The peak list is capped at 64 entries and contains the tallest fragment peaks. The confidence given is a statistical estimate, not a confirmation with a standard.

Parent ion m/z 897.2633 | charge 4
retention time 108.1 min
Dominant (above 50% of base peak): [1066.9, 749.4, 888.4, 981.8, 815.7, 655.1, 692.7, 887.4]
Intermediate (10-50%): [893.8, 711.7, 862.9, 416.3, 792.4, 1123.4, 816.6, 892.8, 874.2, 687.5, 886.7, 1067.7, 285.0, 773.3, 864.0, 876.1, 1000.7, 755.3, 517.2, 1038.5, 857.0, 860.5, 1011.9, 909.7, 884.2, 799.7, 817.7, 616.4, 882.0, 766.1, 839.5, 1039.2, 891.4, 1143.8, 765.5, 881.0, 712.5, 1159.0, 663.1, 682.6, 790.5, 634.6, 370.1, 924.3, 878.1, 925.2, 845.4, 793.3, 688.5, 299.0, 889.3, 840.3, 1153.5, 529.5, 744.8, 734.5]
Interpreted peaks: y4 416.3; y5 517.2; y6 616.4; b13^2 or b20^3 655.1; y7 687.5; y7+i 688.5; b21^3 692.7; b14^2 or b22^3 711.7; b23^3 749.4; b26^3 815.7; b17^2 or b27^3 839.5; y28^3 876.1; y9 887.4; parent-H2O^4 892.8; b20^2 981.8; y10 1000.7; b21^2 1038.5; b22^2 1066.9; b23^2 1123.4; b24^2 1159.0
Proposed sequence: LALLGDAAHVIHPLAGQGLNLGLAGAAALAEAVTGALR - 99%
Mass error: +2.4 ppm; Intensity explained: 46%; Bond coverage: 13 of 37; Neutral mass: 3585.024 Da; Order not fixed by the main ion series: L1-V10, I11-N20, G25-A26, A30-E31, G35-R38

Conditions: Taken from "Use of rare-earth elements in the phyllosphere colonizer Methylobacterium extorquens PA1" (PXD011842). The sample material stems from Methylorubrum extorquens PA1. Recorded for this sample: strain: PA1; material: bacterial cells. Protease: trypsin. Precursors were fragmented using HCD; instrument: Orbitrap Fusion. Expect fragment mass errors of up to 0.5 m/z.